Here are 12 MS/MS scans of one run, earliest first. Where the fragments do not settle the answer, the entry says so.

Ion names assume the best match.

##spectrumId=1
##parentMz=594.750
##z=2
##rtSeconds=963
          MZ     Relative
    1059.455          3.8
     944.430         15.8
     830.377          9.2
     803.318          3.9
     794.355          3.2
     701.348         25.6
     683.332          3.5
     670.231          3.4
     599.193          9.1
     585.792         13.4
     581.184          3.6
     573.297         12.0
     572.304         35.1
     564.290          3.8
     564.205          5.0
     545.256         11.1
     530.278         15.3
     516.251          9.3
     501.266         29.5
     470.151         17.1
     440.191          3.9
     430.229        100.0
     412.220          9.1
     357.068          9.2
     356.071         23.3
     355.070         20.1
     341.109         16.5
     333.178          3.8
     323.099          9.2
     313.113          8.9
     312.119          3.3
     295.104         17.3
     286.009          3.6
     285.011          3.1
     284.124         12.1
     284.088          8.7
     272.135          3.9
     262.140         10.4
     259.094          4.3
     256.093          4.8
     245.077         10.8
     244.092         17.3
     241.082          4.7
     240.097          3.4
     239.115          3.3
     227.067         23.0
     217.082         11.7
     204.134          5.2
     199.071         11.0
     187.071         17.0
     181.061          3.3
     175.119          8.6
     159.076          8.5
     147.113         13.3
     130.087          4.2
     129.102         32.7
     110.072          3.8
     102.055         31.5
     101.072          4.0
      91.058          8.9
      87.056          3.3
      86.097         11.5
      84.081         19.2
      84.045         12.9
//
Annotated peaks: {"y4": 430.229, "y6": 572.304, "y1-H2O": 129.102, "a1": 102.055, "y5": 501.266, "y7": 701.348, "b2-H2O": 227.067, "imm(K-NH3)": 84.081, "internal-GGE": 244.092, "b5-H2O": 470.151, "internal-GE": 187.071, "b4-H2O": 341.109, "y10": 944.430, "y1": 147.113, "imm(E-H2O)": 84.045, "internal-PAD": 284.124, "a2": 217.082, "b2": 245.077, "y2": 262.140, "y4-H2O": 412.220, "b6-H2O": 599.193, "b3-H2O": 284.088, "internal-GE-CO": 159.076, "internal-EE-H2O": 241.082, "internal-EE": 259.094, "y1-NH3": 130.087, "y3": 333.178, "y11": 1059.455, "y7-H2O": 683.332, "b7-H2O": 670.231}
Candidate peptides:
1. EDGGEEAAPADK, 90%
Molecular formula: C47H73N13O23; Calculated monoisotopic mass: 1187.4942 Da; Matched intensity: 66%; Protein match: Retinoic acid-induced protein 1 (RAI1, Q7Z5J4); Residues: 1790-1801; Stretches of unproven order: G3-E5

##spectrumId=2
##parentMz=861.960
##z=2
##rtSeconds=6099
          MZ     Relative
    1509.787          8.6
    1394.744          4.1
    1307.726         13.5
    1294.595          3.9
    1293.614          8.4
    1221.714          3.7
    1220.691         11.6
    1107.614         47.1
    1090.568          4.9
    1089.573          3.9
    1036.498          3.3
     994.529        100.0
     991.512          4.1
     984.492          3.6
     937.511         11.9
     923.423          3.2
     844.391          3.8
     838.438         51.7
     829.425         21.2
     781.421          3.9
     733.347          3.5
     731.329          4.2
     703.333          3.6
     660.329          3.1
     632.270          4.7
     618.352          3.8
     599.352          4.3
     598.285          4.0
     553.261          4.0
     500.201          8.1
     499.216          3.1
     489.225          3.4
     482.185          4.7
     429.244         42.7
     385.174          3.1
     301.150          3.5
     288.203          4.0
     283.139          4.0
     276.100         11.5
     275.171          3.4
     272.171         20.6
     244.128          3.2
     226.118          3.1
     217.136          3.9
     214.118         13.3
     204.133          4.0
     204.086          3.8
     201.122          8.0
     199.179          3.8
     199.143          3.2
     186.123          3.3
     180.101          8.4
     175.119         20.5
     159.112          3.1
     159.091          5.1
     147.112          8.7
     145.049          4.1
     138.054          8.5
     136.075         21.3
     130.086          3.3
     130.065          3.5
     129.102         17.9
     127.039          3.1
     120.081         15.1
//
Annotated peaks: {"y9": 994.529, "y7": 838.438, "y10": 1107.614, "imm(Y)": 136.075, "y1": 175.119, "y12": 1307.726, "b2": 214.118, "y8": 937.511, "y11": 1220.691, "y14": 1509.787, "internal-SL": 201.122, "y2": 288.203, "b6-H2O": 598.285, "y6": 781.421, "y5": 618.352, "a3": 301.150, "a2": 186.123}
Candidate peptides:
1. VNN(+0.98)SSLIGVGYTQTLR, 85%
Molecular formula: C74H123N21O26; Calculated monoisotopic mass: 1721.8948 Da; Matched intensity: 52%; Protein match: Non-selective voltage-gated ion channel VDAC2 (VDAC2, P45880); Residues: 248-263; Stretches of unproven order: V1-N2, N3-S4, T12-T14

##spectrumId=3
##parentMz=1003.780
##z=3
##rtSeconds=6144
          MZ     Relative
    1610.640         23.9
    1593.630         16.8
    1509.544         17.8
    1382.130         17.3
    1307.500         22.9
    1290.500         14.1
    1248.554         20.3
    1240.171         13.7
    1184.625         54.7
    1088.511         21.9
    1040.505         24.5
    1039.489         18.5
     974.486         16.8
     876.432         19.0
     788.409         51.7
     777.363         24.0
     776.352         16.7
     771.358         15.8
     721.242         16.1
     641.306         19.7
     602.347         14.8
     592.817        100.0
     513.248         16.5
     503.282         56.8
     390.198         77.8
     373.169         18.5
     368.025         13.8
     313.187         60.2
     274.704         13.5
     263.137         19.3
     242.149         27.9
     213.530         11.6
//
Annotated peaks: {"y3": 390.198, "b3": 313.187, "y4": 503.282, "y7": 788.409, "b2": 242.149, "y14": 1610.640, "y10": 1088.511, "y11": 1248.554, "internal-PGMVQQ": 641.306, "y3-NH3": 373.169, "y9": 974.486, "y14-NH3": 1593.630, "internal-PGMVQ": 513.248, "y5": 602.347}
Candidate peptides:
1. QLAPGMVQQMQSVC(+57.02)SDC(+57.02)NGEGEVINEK at M+1, 90%
Molecular formula: C120H198N36O46S4; Calculated monoisotopic mass: 3007.3144 Da; Matched intensity: 51%; Protein match: DnaJ homolog subfamily A member 2 (DNAJA2, O60884); Residues: 173-199; Stretches of unproven order: Q1-L2, P4-V13, C14-D16, G19-E20, G21-E22, N25-K27

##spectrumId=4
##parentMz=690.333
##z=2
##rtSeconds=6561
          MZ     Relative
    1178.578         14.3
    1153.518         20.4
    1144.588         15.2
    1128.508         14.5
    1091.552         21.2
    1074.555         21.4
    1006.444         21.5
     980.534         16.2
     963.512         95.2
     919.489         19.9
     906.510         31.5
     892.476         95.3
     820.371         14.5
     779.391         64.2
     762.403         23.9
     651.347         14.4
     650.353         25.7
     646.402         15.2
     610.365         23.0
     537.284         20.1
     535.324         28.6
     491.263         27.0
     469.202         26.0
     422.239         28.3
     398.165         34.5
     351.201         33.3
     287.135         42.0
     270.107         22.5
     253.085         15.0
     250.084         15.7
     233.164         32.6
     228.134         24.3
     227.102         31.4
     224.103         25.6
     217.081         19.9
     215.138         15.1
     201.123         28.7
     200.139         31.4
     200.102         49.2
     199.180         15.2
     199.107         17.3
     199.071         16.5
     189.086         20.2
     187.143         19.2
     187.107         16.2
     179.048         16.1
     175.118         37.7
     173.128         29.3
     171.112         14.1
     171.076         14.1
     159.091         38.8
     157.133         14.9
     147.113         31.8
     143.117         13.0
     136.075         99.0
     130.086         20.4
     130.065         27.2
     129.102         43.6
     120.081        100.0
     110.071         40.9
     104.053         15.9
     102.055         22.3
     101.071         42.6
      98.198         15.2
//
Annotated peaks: {"imm(F)": 120.081, "y8": 892.476, "y9": 963.512, "y7": 779.391, "internal-AQ": 200.102, "y1-H2O": 129.102, "imm(Q)": 101.071, "internal-SAQ": 287.135, "b4-H2O": 398.165, "y3": 351.201, "y1": 147.113, "y5": 535.324, "y4": 422.239, "b5-H2O": 469.202, "y6": 650.353, "b3-H2O": 270.107, "a1": 102.055, "y1-NH3": 130.086, "a2": 189.086, "y10-H2O^2+": 537.284, "b2": 217.081, "b2-H2O": 199.071, "y11-H2O": 1144.588}
Candidate peptides:
1. ESAQAIEDLAGFK at M+1, 90%
Molecular formula: C60H95N15O22; Calculated monoisotopic mass: 1377.6776 Da; Matched intensity: 48%; Protein match: Proliferation marker protein Ki-67 (MKI67, P46013); Residues: 2792-2804; Stretches of unproven order: E1-S2, A3-Q4, G11-F12

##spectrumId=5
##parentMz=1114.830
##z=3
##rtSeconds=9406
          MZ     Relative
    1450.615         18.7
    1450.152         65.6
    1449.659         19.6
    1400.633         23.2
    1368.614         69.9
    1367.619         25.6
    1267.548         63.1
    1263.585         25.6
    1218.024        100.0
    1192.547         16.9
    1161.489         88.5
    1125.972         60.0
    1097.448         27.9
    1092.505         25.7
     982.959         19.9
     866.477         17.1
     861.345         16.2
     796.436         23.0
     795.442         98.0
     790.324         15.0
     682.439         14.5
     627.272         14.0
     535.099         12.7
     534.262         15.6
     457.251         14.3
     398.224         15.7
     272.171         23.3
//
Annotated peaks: {"y23^2+": 1218.024, "y22^2+": 1161.489, "y24^2+": 1267.548, "y21^2+": 1125.972, "y20^2+": 1097.448, "y10": 1092.505, "y26^2+": 1367.619, "y12": 1263.585, "y13": 1400.633, "y6": 534.262, "b8-H2O": 790.324}
Candidate peptides:
1. SNDGAYSLVLAGGYEDDVDHGNFFTYTGSGGR at M+1, 90%
Molecular formula: C145H205N39O53; Calculated monoisotopic mass: 3340.4545 Da; Matched intensity: 51%; Protein match: E3 ubiquitin-protein ligase UHRF1 (UHRF1, Q96T88); Residues: 453-484; Stretches of unproven order: S1-Y6, S7-L8, G13-D19, G21-N22, F23-Y26, T27-R32

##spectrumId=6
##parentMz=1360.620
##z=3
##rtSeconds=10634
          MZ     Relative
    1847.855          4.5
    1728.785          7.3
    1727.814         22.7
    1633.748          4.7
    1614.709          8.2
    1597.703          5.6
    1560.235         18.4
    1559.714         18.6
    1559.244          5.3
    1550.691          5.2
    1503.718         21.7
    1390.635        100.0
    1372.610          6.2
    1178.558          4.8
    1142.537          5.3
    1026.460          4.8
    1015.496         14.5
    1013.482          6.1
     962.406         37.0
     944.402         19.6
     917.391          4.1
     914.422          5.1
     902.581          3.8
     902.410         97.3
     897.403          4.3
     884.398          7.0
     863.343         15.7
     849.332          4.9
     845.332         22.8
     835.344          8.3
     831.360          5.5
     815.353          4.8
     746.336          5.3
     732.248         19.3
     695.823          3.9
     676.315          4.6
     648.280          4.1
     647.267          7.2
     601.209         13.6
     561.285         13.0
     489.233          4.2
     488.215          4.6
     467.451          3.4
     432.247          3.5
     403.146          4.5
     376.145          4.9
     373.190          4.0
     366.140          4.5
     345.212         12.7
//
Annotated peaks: {"y12": 1390.635, "y8": 902.410, "b9": 962.406, "b8-H2O": 845.332, "y13": 1503.718, "b9-H2O": 944.402, "b7-H2O": 732.248, "b8": 863.343, "y9": 1015.496, "b6-H2O": 601.209, "y5": 561.285, "y3": 345.212, "a8": 835.344, "b16-H2O": 1728.785, "y8-H2O": 884.398, "y12-H2O": 1372.610, "y27^2+": 1559.244, "y10": 1178.558, "internal-PFQD": 488.215, "y6": 676.315, "y16": 1847.855, "internal-ESGE": 403.146, "internal-LPDY": 489.233, "y12^2+": 695.823, "y4": 432.247}
Candidate peptides:
1. SESGEEMLVPFQDTPVEVEQNTELPDYLPEDESPTK at M+1, 45%
2. SESGEEMLVPFQDTPVEVEQ(+0.98)NTELPDYLPEDESPTK, 25%
3. SESGEEMLVPFQ(+0.98)DTPVEVEQNTELPDYLPEDESPTK, 10%
4. SESGEEMLVPFQDTPVEVEQN(+0.98)TELPDYLPEDESPTK, 5%
Protein match: Armadillo repeat-containing protein 1 (ARMC1, Q9NVT9); Residues: 214-249

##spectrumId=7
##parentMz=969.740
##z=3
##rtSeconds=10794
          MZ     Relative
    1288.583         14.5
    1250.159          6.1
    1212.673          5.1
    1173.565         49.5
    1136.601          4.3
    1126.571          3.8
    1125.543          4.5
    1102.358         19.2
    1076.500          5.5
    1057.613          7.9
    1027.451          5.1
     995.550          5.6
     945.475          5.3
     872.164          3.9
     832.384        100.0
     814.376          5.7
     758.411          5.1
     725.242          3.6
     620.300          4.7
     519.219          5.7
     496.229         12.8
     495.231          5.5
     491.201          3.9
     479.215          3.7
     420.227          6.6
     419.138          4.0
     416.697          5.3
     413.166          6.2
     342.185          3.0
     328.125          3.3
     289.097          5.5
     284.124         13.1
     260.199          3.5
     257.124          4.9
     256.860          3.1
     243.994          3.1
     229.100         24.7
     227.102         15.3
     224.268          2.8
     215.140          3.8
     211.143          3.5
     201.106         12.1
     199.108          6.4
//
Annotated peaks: {"y7": 832.384, "y10": 1173.565, "internal-PM": 229.100, "b8": 1102.358, "y11": 1288.583, "internal-PDA": 284.124, "internal-PM-CO": 201.106, "y3": 420.227, "internal-PDAE": 413.166, "y7-H2O": 814.376, "internal-C(+57.02)Q": 289.097, "y9": 1076.500, "y8": 945.475, "y7^2+": 416.697, "internal-AGQ": 257.124, "y5": 620.300, "b3-H2O": 419.138, "b5": 725.242, "internal-IP": 211.143, "y2": 260.199, "internal-PMI": 342.185}
Candidate peptides:
1. EFC(+57.02)QC(+57.02)DFDIAGQFDPMIPDAEC(+57.02)LK at M+1, 70%
2. EFC(+57.02)QC(+57.02)DFDIAGQ(+0.98)FDPMIPDAEC(+57.02)LK, 20%
Protein match: Histidine--tRNA ligase, mitochondrial (HARS2, P49590); Residues: 171-194

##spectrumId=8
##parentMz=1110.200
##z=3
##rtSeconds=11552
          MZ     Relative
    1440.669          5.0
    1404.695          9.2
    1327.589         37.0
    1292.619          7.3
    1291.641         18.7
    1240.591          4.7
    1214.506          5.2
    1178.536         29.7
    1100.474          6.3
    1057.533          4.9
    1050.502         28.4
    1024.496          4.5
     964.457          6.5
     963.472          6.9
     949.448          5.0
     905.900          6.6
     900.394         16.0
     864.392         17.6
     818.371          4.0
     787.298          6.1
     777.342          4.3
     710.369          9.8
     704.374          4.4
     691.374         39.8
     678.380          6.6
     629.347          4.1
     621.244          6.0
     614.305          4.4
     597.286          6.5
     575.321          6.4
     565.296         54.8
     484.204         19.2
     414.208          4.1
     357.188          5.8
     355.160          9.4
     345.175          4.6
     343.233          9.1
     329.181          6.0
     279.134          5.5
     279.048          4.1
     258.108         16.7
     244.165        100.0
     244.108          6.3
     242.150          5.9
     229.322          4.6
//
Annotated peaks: {"y2": 244.165, "b13": 1327.589, "y10": 1178.536, "y9": 1050.502, "internal-PEQE": 484.204, "y11": 1291.641, "y7": 864.392, "b3": 258.108, "b9": 900.394, "internal-PEQEIL": 710.369, "internal-PEQ": 355.160, "y12": 1404.695, "y3": 343.233, "y8": 963.472, "internal-PEQEI": 597.286, "y5": 575.321, "b11": 1100.474, "b8": 787.298, "internal-IQS": 329.181, "internal-IQ": 242.150, "b12": 1214.506, "y18^2+": 1057.533, "y6": 704.374}
Candidate peptides:
1. GEAVDEGEIAENLPEQEILIQSVC(+57.02)ETMVPK at M+1, 80%
2. GEAVDEGEIAENLPEQ(+0.98)EILIQSVC(+57.02)ETMVPK, 10%
Protein match: Cytoplasmic dynein 1 heavy chain 1 (DYNC1H1, Q14204); Residues: 2119-2148

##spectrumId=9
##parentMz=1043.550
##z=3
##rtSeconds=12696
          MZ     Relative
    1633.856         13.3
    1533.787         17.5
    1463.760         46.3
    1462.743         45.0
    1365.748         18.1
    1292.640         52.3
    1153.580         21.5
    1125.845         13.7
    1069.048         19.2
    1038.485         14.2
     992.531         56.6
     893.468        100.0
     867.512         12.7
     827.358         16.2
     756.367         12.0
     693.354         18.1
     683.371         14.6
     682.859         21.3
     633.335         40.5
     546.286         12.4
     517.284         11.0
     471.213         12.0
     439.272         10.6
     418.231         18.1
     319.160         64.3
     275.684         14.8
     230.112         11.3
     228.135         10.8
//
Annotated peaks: {"y8": 893.468, "y3": 319.160, "y9": 992.531, "y12": 1292.640, "y14": 1462.743, "b12^2+": 633.335, "b13^2+": 682.859, "y4": 418.231, "y6": 693.354, "y15": 1533.787, "y5": 546.286, "internal-VQ": 228.135}
Candidate peptides:
1. ISSVQFHPGAQIVMVAGLDNAVSLFQVDGK at M+1, 90%
Molecular formula: C140H223N37O42S; Calculated monoisotopic mass: 3126.6172 Da; Matched intensity: 64%; Protein match: U3 small nucleolar RNA-associated protein 18 homolog (UTP18, Q9Y5J1); Residues: 254-283; Stretches of unproven order: I1-I12, M14-V15, G17-L18, D19-A21, S23-L24, D28-K30

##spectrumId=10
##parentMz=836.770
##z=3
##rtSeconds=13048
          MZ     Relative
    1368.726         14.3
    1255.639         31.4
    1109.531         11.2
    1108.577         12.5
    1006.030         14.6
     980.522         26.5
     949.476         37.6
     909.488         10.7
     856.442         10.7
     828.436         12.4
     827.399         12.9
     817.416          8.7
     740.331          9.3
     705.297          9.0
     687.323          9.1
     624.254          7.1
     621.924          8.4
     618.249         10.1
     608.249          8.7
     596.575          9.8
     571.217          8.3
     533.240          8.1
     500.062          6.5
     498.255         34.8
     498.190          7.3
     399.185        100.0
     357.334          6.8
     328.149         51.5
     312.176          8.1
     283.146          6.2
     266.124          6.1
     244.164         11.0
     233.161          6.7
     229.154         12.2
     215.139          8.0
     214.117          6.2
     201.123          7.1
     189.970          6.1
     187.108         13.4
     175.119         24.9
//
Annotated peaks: {"b4": 399.185, "b3": 328.149, "y16^2+": 949.476, "b5": 498.255, "y10": 1255.639, "y8": 980.522, "y1": 175.119, "y17^2+": 1006.030, "y11": 1368.726, "y9": 1108.577, "y15^2+": 856.442, "y7": 909.488, "y2": 312.176}
Candidate peptides:
1. (+42.01)-LGDAVIWGTGQLFQAQQDLLHR, 99%
Molecular formula: C113H174N32O33; Calculated monoisotopic mass: 2507.2921 Da; Matched intensity: 61%; Protein match: Nuclear pore complex protein Nup160 (NUP160, Q12769); Residues: 744-765; Stretches of unproven order: L1-D3, G8-Q11, Q16-L20

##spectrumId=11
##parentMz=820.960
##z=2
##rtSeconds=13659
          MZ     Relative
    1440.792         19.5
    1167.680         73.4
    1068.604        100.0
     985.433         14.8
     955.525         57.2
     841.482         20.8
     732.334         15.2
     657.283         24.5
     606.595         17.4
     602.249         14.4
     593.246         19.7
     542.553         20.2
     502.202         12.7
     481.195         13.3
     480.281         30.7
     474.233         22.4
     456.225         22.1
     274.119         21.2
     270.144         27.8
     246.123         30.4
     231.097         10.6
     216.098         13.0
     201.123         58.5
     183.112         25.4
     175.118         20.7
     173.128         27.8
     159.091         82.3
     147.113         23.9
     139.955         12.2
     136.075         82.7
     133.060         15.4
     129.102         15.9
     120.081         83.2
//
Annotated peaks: {"y9": 1068.604, "imm(F)": 120.081, "imm(Y)": 136.075, "imm(W)": 159.091, "y10": 1167.680, "b2": 201.123, "y8": 955.525, "y4": 480.281, "internal-SW-CO": 246.123, "a2": 173.128, "b3-H2O": 270.144, "b2-H2O": 183.112, "y1": 147.113, "b4": 474.233, "b4-H2O": 456.225, "internal-SW": 274.119, "y7": 841.482, "y12": 1440.792, "y1-H2O": 129.102, "internal-NT": 216.098}
Candidate peptides:
1. VTSWVLNTFLGYLK, 99%
Molecular formula: C80H121N17O20; Calculated monoisotopic mass: 1639.8974 Da; Matched intensity: 80%; Protein match: Glutamyl-tRNA(Gln) amidotransferase subunit B, mitochondrial (GATB, O75879); Residues: 422-435; Stretches of unproven order: V1-T2, S3-W4, T8-L10, G11-L13

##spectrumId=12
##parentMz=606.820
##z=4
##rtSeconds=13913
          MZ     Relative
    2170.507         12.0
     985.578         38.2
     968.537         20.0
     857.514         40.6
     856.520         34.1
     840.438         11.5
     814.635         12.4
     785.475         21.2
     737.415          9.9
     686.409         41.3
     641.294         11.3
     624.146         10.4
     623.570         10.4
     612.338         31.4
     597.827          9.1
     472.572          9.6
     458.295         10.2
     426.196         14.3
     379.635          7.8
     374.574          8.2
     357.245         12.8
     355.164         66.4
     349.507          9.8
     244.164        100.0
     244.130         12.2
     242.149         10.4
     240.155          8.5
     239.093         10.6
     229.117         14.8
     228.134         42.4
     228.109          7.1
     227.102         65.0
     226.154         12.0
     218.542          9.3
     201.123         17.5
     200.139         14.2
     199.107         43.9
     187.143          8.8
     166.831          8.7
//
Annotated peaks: {"y2": 244.164, "internal-EP": 227.102, "internal-EP-CO": 199.107, "b2": 228.134, "y6": 686.409, "y8": 856.520, "b6": 612.338, "y7": 785.475, "y9-NH3": 968.537, "internal-LD-CO": 201.123, "internal-LD": 229.117, "a2": 200.139, "y3": 357.245, "y2-H2O": 226.154, "b8": 840.438, "y4": 458.295, "y11-NH3^2+": 597.827}
Candidate peptides:
1. NLEALALDLMEPEQ(+0.98)AVDLTLPK, 70%
2. NLEALALDLMEPEQAVDLTLPK at M+1, 15%
Protein match: X-ray repair cross-complementing protein 6 (XRCC6, P12956); Residues: 489-510

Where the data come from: The sample was taken from Homo sapiens. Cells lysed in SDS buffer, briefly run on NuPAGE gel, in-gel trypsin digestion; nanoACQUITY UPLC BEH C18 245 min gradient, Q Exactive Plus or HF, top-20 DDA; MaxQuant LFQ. Recorded for this sample: material: cultured cells; medium: RPMI 1640 with 10% fetal calf serum. The peptides come from proteins digested with trypsin. Fragmentation method: HCD.